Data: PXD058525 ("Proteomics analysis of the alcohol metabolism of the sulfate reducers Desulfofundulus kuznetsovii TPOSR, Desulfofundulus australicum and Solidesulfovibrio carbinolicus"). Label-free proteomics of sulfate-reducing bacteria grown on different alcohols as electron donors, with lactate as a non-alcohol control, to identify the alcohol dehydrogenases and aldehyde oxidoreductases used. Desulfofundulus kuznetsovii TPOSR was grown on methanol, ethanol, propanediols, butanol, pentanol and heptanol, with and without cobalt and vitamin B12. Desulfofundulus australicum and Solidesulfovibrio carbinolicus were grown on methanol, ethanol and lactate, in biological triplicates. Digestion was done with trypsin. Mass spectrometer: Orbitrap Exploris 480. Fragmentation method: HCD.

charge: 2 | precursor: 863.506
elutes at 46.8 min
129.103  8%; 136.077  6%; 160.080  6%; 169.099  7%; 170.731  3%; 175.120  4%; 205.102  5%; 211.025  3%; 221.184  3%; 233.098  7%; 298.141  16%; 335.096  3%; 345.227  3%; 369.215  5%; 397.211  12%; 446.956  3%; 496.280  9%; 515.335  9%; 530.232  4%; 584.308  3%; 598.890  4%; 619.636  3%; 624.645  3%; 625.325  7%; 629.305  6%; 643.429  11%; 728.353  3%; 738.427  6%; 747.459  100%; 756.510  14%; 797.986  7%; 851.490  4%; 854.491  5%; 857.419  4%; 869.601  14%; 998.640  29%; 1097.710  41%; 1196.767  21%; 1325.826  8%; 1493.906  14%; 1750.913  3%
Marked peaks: 175.120 y(1), 345.227 y(3), 515.335 y(5), 643.429 y(6), 756.510 y(7), 869.601 y(8), 998.640 y(9), 1097.710 y(10), 1196.767 y(11), 598.890 y(11) 2+, 1325.826 y(12), 1493.906 y(14), 747.459 y(14) 2+, 797.986 y(15) 2+, 233.098 b(2), 530.232 b(5), 629.305 b(6), 857.419 b(8), 205.102 a(2), 854.491 parent-H2O 2+, 169.099 internal PA, 298.141 internal PAE, 397.211 internal PAEV, 496.280 internal PAEVV, 625.325 internal PAEVVE
Suggested sequence: MTPAEVVEIIKVAGLR
Conf.: 99%
PTMs: none; Chemical formula: C77H136N20O22S; Calculated monoisotopic mass: 1724.9859 Da; Matched intensity: 84%; From protein: NADH-quinone oxidoreductase subunit F (C3Y92_00835, A0A4P6HFD4); Position in protein: 43-58; Precursor neutral mass: 1724.997 Da; Cleavage: one end was not made by the enzyme